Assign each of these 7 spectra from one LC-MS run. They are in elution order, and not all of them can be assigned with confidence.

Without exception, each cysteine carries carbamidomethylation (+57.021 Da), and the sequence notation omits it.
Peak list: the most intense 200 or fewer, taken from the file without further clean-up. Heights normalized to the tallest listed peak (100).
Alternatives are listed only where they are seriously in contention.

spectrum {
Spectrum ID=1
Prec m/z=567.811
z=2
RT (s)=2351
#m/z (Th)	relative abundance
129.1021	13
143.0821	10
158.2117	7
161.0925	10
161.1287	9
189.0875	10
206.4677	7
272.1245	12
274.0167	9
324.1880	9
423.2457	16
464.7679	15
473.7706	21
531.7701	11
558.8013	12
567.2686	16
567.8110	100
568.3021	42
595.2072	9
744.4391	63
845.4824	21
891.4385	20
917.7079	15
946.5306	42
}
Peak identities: -
Leading candidate: not identified

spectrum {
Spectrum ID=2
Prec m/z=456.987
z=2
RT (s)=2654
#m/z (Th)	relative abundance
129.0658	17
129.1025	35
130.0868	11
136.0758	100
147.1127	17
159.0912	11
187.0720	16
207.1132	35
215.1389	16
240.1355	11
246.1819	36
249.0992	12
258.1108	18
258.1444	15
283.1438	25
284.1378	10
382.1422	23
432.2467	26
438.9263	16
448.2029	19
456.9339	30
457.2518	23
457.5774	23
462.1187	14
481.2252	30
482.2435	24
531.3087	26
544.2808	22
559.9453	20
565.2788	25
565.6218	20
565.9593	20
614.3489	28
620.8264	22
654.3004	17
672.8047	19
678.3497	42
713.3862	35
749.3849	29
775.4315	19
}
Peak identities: -
Leading candidate: unassigned

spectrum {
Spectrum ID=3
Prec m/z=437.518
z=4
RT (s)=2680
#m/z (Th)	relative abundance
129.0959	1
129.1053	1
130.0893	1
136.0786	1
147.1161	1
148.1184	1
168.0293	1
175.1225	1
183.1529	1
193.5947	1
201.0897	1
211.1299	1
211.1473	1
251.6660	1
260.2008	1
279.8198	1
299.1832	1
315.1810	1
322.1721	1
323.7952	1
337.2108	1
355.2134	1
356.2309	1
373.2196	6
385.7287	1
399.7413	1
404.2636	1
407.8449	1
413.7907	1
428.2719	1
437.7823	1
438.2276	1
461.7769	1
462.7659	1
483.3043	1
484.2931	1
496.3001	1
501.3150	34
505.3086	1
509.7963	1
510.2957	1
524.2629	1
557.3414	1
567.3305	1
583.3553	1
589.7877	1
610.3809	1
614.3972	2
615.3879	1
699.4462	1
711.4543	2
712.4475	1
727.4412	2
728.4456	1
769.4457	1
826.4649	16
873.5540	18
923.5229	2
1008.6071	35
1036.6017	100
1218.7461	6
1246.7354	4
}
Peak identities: -
Leading candidate: no peptide assigned

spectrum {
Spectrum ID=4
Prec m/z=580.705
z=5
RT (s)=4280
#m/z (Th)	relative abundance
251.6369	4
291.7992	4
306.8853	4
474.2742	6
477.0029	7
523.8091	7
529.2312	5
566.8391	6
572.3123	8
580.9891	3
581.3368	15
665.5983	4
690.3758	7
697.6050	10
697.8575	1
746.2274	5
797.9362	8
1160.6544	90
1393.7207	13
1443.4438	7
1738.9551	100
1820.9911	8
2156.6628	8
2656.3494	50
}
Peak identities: -
Leading candidate: no peptide assigned

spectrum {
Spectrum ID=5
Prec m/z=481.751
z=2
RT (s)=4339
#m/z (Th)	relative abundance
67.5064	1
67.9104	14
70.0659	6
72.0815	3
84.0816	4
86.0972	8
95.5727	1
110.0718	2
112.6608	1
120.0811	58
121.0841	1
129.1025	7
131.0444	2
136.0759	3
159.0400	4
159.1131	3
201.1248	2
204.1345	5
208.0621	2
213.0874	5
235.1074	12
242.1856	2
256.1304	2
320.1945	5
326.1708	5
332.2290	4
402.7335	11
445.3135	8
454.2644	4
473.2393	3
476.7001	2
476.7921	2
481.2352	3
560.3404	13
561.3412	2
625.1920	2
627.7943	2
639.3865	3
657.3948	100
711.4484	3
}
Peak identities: -
Leading candidate: none found

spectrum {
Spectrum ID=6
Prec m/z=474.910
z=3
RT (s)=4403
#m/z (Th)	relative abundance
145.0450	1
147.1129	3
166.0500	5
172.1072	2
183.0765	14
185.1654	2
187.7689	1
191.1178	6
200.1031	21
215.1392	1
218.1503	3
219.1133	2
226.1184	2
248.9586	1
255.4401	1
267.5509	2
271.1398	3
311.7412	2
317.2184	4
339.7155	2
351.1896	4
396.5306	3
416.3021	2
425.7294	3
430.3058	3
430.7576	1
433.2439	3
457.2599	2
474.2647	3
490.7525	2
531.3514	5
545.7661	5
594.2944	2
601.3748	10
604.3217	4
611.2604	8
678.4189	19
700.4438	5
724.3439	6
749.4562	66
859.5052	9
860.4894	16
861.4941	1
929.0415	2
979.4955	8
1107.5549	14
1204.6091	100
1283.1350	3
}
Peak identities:
m/z 425.7294: y7++
m/z 979.4955: y8
m/z 1107.5549: y9
m/z 1204.6091: y10
m/z 219.1133: b2
m/z 545.7661: y9-NH3++
m/z 594.2944: y10-NH3++
m/z 191.1178: a2
Leading candidate: AFPQEAAEFTRR 0.50
Probable second peptide in the scan: HMVNELVANLRK (3+, m/z 475.27): y1 147.1129, y5 601.3748, b5 611.2604, y6 700.4438, b6 724.3439

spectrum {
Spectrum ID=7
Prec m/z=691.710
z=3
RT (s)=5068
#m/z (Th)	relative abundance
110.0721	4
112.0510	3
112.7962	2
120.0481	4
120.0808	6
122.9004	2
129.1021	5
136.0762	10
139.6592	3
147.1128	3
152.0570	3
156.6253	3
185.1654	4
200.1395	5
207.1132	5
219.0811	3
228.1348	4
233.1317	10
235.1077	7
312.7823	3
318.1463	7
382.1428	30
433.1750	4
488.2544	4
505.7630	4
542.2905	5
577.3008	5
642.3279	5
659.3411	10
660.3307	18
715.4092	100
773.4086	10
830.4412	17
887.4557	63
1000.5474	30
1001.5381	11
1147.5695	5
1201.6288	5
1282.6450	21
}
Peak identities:
m/z 147.1128: y1
m/z 660.3307: y7
m/z 773.4086: y8
m/z 1001.5381: y10
m/z 228.1348: b2
m/z 1201.6288: b11
m/z 129.1021: y1-H2O
m/z 642.3279: y7-H2O
m/z 659.3411: y13-NH3++
m/z 200.1395: a2
m/z 120.0808: imm(F)
Leading candidate: LNVQRGAFVSEVLPNSGSAK 0.90
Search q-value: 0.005
Probable second peptide in the scan: YAM[Oxidation]IGDPTGALTR (2+, m/z 691.34): b2 235.1077, b3 382.1428, y7 715.4092, y8 830.4412, y9 887.4557, y10 1000.5474, y11 1147.5695

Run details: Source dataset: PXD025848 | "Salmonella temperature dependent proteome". Source species: Salmonella enterica subsp. enterica serovar Typhimurium str. 14028S. The study examines how Salmonella Typhimurium adapts its proteome to growth outside the host, combining nutrient-rich (LB) or minimal (PCN) medium with growth temperatures from 8 °C to 37 °C. Whole-cell lysates of wild-type cultures at late-log phase were analysed by label-free quantification, with three biological replicates per condition. Each lower temperature was compared with 37 °C in the same medium. The digesting enzyme was trypsin. Mass spectrometer: Q Exactive.